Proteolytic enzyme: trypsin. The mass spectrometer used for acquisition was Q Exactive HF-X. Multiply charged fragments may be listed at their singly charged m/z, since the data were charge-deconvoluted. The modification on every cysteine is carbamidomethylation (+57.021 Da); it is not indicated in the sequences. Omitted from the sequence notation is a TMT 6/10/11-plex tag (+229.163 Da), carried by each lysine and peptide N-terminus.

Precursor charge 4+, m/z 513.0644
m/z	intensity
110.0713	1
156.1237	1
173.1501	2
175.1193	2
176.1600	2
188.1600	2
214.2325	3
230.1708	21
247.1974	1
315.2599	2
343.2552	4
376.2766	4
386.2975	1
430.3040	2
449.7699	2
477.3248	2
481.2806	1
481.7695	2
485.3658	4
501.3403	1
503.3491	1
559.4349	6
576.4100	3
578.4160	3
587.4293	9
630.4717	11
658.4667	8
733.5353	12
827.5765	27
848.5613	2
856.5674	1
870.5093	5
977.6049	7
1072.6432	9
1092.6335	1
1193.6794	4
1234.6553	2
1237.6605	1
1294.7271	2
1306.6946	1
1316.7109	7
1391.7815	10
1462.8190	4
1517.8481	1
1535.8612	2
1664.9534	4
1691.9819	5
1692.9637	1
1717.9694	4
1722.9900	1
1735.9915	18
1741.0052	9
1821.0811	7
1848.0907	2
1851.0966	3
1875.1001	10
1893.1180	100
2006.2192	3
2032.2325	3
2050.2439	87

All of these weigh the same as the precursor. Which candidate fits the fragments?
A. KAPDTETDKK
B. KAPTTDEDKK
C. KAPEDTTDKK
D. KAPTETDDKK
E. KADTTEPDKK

Choice B, KAPTTDEDKK. Matching the b and y ions to the spectrum gives 9 for A, 14 for B, 9 for C, 11 for D and 8 for E.

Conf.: 0.99
Peak annotations: {"376.28": "y1 +K", "733.54": "y2 +K", "848.56": "y3 +D", "977.60": "y4 +E", "1092.63": "y5 +D", "1193.68": "y6 +T", "1294.73": "y7 +T", "1391.78": "y8 +P", "1462.82": "y9 +A", "587.43": "b1 +K", "658.47": "b2 +A", "856.57": "b4 +PT", "1072.64": "b6 +TD", "1316.71": "b8 +ED", "559.43": "a1", "630.47": "a2", "230.17": "tag ion"}